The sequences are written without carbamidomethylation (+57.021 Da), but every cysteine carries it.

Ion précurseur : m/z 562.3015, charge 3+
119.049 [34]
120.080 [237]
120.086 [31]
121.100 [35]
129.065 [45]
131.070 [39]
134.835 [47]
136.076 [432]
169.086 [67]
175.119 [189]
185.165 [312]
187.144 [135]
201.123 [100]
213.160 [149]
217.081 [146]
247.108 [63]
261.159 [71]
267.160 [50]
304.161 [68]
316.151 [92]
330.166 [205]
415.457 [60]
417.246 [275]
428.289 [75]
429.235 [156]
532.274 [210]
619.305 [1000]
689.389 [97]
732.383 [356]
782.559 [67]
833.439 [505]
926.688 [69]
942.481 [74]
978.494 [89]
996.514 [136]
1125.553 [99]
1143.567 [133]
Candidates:
* IVTDLFYTISDIER (firm)
Mods: none
Chemical formula: C77H121N17O25
Monoisotopic mass: 1683.8720 Da
Error: +6.4 ppm
Bonds covered: 11 of 13
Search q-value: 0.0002
Protein's organism: Anaerostipes caccae
Ion assignments:
120.080,imm F
136.076,imm Y
175.119,y1
185.165,a2
201.123,internal VT
213.160,b2
217.081,internal TD
261.159,internal LF
304.161,y2
316.151,internal VTD
330.166,internal TDL
417.246,y3
429.235,b4
532.274,y4
619.305,y5
689.389,b6
732.383,y6
833.439,y7
978.494,y8-H2O
1125.553,y9-H2O
1143.567,y9

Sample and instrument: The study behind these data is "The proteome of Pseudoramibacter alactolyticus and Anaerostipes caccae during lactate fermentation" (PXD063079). Organisms in this study: Anaerostipes caccae and Pseudoramibacter alactolyticus. Experimental condition: material: cells; time: mid-exponential phase. Enzyme used for proteolysis: trypsin. The spectra come from Q Exactive, and fragmentation was by HCD.